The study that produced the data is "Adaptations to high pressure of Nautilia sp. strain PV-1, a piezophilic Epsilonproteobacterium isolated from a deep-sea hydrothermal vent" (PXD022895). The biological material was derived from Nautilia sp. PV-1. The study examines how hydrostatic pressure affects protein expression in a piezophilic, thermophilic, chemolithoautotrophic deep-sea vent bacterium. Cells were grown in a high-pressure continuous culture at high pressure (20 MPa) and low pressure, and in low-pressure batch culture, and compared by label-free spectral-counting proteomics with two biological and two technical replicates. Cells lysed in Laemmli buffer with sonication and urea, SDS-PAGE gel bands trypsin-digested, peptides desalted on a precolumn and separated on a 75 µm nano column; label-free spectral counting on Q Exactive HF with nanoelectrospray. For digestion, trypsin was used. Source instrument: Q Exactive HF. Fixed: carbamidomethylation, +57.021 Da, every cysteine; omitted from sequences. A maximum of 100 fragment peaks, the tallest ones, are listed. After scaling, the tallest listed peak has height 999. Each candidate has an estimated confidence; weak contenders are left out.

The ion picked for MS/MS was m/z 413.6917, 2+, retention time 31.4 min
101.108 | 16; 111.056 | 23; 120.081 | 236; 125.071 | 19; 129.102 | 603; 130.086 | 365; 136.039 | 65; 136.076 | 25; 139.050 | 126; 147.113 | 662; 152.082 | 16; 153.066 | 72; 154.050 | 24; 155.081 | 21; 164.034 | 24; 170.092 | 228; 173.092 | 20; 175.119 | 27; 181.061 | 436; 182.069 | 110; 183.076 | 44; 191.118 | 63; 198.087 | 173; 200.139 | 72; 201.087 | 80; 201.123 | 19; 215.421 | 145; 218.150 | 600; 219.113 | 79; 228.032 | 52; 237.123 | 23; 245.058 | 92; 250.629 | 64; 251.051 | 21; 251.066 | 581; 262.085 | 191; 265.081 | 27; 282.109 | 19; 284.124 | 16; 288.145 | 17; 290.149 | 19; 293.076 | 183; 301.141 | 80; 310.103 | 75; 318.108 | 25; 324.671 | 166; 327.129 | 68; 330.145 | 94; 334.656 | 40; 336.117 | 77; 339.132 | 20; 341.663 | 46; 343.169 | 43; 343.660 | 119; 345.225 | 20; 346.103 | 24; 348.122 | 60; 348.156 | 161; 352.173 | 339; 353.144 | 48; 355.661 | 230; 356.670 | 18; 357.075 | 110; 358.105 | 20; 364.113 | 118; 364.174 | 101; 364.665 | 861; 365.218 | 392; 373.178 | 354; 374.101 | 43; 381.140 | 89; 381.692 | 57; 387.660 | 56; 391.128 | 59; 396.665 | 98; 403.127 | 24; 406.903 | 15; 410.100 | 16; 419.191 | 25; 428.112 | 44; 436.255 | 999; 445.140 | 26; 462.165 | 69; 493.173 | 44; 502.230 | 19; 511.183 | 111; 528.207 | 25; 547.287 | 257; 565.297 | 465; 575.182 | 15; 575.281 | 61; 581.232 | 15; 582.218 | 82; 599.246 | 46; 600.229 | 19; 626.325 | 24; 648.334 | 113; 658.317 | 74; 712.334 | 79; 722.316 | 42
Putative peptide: NM[Oxidation]EAFAK
Estimated probability: 99%
Molecular formula: C35H55N9O12S; Precursor mass error: -0.3 ppm; Intensity explained: 49%; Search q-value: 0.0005; Protein match: 3-dehydroquinate dehydratase (aroQ, B9L5V9); Residues: 33-39; Residues the ladder does not order: none
Assigned peaks:
imm(K): 101.11
imm(F): 120.08
y1-H2O: 129.10
y1-NH3: 130.09
y1: 147.11
b2-CH4SO: 198.09
y2-H2O: 200.14
y2-NH3: 201.12
y2: 218.15
b2-NH3: 245.06
b2: 262.09
AFA internal: 290.15
y6-CH4SO²⁺: 324.67
b3-CH4SO: 327.13
M[Oxidation]EA internal: 348.12
y6-NH3²⁺: 348.16
y6²⁺: 356.67
y3: 365.22
b3-NH3: 374.10
precursor-CH4SO²⁺: 381.69
b3: 391.13
EAFA internal: 419.19
y4: 436.26
b4-NH3: 445.14
b4: 462.17
y5-H2O: 547.29
y5: 565.30
y6-CH4SO: 648.33
y6: 712.33